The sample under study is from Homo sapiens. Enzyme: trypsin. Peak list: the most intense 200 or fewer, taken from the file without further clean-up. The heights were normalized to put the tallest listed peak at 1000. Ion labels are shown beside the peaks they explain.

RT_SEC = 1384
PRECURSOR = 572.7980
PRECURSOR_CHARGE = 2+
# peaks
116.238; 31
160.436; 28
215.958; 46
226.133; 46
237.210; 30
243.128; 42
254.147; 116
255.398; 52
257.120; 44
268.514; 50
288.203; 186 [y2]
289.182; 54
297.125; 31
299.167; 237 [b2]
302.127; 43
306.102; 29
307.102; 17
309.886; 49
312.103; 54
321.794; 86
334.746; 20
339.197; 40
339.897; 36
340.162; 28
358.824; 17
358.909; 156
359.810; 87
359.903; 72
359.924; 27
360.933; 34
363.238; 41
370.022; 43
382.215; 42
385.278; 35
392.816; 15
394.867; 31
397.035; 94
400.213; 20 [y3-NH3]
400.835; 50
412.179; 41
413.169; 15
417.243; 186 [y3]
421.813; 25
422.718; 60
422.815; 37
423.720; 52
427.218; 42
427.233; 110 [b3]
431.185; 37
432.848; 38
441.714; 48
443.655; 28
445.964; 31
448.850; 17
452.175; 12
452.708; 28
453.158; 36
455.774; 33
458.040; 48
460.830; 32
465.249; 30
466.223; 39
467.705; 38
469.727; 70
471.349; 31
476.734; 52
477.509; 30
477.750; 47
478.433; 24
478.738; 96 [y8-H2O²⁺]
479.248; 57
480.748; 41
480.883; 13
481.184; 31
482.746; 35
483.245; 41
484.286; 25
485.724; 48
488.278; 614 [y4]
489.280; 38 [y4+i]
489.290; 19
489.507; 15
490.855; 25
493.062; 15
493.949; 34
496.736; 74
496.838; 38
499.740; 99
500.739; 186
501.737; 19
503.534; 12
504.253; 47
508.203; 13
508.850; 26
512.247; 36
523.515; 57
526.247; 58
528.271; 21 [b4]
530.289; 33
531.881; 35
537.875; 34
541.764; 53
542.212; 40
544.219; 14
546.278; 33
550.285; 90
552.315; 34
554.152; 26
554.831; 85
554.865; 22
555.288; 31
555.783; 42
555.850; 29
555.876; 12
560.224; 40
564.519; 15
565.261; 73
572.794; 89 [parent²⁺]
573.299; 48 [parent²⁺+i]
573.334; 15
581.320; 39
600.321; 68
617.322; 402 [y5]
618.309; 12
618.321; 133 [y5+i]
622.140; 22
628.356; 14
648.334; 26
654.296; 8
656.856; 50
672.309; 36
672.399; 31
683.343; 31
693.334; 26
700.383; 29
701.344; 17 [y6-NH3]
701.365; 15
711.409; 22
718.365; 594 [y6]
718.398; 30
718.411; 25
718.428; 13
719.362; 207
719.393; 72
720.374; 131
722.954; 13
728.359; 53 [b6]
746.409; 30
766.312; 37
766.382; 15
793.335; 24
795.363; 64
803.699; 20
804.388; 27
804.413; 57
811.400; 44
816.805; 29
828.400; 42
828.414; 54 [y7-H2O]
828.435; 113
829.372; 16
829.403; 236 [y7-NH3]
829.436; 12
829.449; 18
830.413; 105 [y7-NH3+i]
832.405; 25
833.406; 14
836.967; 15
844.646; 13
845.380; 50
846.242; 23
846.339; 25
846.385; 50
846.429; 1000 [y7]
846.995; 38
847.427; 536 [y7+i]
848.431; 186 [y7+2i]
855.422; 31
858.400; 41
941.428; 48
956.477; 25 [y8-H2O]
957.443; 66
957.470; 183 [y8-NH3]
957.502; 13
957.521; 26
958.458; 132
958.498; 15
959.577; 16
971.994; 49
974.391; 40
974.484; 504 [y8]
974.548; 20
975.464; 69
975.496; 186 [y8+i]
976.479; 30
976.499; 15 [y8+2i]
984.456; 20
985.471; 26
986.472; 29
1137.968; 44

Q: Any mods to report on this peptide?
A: Yes. What should be reported: carbamidomethylation on the N-terminus.

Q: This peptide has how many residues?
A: Residues: 9.

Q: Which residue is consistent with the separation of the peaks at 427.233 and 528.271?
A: A difference of 101.038 is observed; it matches threonine (T), residue mass 101.048.

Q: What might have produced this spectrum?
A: [+57.0215]-LQQTEAELR
Confidence: good
Also possible: -